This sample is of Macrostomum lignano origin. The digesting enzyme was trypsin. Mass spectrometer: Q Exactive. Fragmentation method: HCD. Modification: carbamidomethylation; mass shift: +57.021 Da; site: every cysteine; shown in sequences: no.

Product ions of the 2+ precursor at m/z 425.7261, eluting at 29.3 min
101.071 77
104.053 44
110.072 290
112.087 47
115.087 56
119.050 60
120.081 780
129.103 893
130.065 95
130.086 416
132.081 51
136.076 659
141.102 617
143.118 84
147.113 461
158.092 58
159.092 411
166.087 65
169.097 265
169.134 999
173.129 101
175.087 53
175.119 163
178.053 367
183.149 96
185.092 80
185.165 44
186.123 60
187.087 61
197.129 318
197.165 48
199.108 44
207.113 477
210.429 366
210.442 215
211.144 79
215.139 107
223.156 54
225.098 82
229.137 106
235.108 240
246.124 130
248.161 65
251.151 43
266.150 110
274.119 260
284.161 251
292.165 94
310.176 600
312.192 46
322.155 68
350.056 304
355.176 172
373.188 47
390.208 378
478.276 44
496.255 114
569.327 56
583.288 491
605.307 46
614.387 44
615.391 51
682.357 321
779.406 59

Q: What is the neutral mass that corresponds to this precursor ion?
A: Neutral mass = 2 × (m/z − 1.00728) = 849.438 Da.

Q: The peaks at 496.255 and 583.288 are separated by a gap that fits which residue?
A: Gap 87.033: serine (S), residue mass 87.032.

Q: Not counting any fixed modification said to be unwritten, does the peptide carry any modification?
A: No modifications to list.

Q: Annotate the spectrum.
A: y1 +K at 147.113 | y2 +Y at 310.176 | y3 +W at 496.255 | y4 +S at 583.288 | y5 +V at 682.357 | y6 +P at 779.406 | y6 2+ at 390.208 | b2 +AP at 169.097 | y1-H2O at 129.103 | y1-NH3 at 130.086 | y2-H2O at 292.165 | a2 at 141.102 | int(PVS-H2O) at 266.150 | int(PVS) at 284.161 | int(VSW-H2O) at 355.176 | int(VSW) at 373.188 | Imm-Y at 136.076 | Imm-W at 159.092

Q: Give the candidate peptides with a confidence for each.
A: APVSWYK
Confidence: near certain